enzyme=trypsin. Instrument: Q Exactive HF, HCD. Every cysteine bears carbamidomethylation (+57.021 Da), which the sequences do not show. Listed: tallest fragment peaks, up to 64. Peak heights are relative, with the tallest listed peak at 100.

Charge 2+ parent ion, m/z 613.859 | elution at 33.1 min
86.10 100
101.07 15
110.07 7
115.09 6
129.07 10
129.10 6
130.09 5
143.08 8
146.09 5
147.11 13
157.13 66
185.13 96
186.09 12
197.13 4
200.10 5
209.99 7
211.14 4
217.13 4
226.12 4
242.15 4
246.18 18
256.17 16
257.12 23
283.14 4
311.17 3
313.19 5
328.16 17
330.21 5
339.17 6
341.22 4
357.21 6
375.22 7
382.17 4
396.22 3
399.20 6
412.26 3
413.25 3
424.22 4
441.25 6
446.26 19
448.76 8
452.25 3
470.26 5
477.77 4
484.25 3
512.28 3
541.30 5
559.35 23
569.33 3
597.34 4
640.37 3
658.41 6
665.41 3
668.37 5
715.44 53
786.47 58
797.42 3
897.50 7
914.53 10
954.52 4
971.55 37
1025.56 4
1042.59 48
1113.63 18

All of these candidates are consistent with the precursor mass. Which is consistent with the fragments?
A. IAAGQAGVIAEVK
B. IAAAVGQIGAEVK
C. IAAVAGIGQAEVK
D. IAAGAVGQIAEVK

A

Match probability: 0.99
Fragment assignments: 86.10: imm L/I; 101.07: imm Q; 115.09: int(AA-CO); 129.07: int(AG); 129.10: y1-H2O; 130.09: y1-NH3; 143.08: int(AA); 147.11: y1; 157.13: a2; 185.13: b2; 186.09: int(GQ); 200.10: int(QA); 246.18: y2; 256.17: b3; 257.12: int(AGQ); 313.19: b4; 328.16: int(AAGQ); 341.22: int(AGVI); 357.21: y3-H2O; 375.22: y3; 424.22: b5-NH3; 441.25: b5; 446.26: y4; 448.76: y9-H2O²⁺; 477.77: y10-NH3²⁺; 512.28: b6; 559.35: y5; 658.41: y6; 668.37: b8; 715.44: y7; 786.47: y8; 897.50: y9-NH3; 914.53: y9; 954.52: y10-NH3; 971.55: y10; 1025.56: y11-NH3; 1042.59: y11; 1113.63: y12